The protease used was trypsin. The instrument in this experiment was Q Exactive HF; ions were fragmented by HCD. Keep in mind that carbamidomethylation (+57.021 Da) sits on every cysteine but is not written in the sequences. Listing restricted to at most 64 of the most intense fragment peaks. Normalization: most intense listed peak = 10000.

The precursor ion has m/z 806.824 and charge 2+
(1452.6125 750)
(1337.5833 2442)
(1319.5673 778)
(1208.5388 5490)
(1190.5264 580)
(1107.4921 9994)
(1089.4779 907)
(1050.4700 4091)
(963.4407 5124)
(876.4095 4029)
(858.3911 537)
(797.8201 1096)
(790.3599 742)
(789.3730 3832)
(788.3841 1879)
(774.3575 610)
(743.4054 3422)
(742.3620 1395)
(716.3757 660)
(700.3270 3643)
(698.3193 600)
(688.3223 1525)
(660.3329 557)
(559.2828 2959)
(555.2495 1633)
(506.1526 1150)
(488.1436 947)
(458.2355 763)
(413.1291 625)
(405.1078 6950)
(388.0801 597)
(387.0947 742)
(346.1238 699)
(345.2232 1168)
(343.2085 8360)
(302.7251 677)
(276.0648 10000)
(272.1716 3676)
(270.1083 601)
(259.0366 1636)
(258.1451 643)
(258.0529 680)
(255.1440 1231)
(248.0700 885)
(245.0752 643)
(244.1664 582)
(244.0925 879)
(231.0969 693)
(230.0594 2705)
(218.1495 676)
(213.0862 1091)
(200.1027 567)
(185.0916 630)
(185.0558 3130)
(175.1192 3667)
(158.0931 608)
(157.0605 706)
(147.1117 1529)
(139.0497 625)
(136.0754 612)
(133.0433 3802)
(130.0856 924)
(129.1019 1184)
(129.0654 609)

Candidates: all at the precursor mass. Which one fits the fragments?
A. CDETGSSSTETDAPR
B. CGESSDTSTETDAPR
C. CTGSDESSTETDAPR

Candidate A. b and y ion matches: 17 for A, 9 for B and 10 for C.

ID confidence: firm
Peaks accounted for:
175.12	y1
272.17	y2
343.21	y3
458.24	y4
559.28	y5
688.32	y6
789.37	y7
876.41	y8
963.44	y9
1050.47	y10
1107.49	y11
1208.54	y12
1337.58	y13
1452.61	y14
276.06	b2
405.11	b3
506.15	b4
158.09	y1-NH3
255.14	y2-NH3
858.39	y8-H2O
1089.48	y11-H2O
1190.53	y12-H2O
1319.57	y13-H2O
258.05	b2-H2O
387.09	b3-H2O
488.14	b4-H2O
133.04	a1
248.07	a2
797.82	precursor-H2O 2+
213.09	internal ET-H2O
231.10	internal ET
245.08	internal DE
346.12	internal DET